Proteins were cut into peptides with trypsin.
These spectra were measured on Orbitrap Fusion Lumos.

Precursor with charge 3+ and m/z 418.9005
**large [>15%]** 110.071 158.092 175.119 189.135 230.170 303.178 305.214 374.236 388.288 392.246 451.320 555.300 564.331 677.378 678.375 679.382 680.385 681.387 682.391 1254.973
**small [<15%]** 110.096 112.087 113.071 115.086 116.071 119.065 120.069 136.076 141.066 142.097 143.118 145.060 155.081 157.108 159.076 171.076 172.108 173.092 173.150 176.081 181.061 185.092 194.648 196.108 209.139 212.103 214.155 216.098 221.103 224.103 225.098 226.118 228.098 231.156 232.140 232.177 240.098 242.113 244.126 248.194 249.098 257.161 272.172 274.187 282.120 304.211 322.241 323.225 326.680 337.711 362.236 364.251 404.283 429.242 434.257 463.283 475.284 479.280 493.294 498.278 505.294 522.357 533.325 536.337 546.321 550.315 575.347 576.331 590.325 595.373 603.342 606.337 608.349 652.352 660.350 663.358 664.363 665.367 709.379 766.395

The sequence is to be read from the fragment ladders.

The neutral mass calculated from the precursor m/z 418.9005 and charge 3+ is 1253.680 Da.

From the C-terminus, the y series, with water plus one proton (19.018) as its origin:
y1 175.119: +156.101 = R
y2 274.187: +99.068 = V
y4 498.278: +224.091 = a gap that fits H + S (order open)
y5 555.300: +57.022 = G
y6 652.352: +97.052 = P
y7 709.379: +57.027 = G
y8 766.395: +57.016 = G
From the last y ion to the whole peptide (MH+): 488.29 = a gap that fits P + S, after taking off the terminal +304.21 (order open)

From the N-terminus, the b series, with one proton (1.007) as its origin:
b1 392.246: +391.239 = S with the terminal +304.21
b3 546.321: +154.075 = a gap that fits G + P (order open)
b4 603.342: +57.021 = G

b 392.246 plus y 766.395 differs from the neutral mass plus two protons by 97.05 = P

What the steps support is (tmtpro)-SPGGPG[224.091]VR; they leave the rest open.

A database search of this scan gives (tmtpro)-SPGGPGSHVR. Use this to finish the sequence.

SH accounts for the 224.091 gap (calc. 224.091).
Whole peptide: calculated 1253.680 Da, measured 1253.680.

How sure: 99%
Matched peaks: 110.071 = immonium H, 112.087 = immonium R-NH3, 157.108 = y1-H2O, 158.092 = y1-NH3, 175.119 = y1, 212.103 = int PGG, 224.103 = int PGS-H2O, 242.113 = int PGS, 257.161 = y2-NH3, 274.187 = y2, 282.120 = int GSH, 305.214 = whole tag, 326.680 = y6++, 364.251 = a1, 392.246 = b1, 498.278 = y4, 546.321 = b3, 555.300 = y5, 575.347 = a4, 603.342 = b4, 652.352 = y6, 709.379 = y7, 766.395 = y8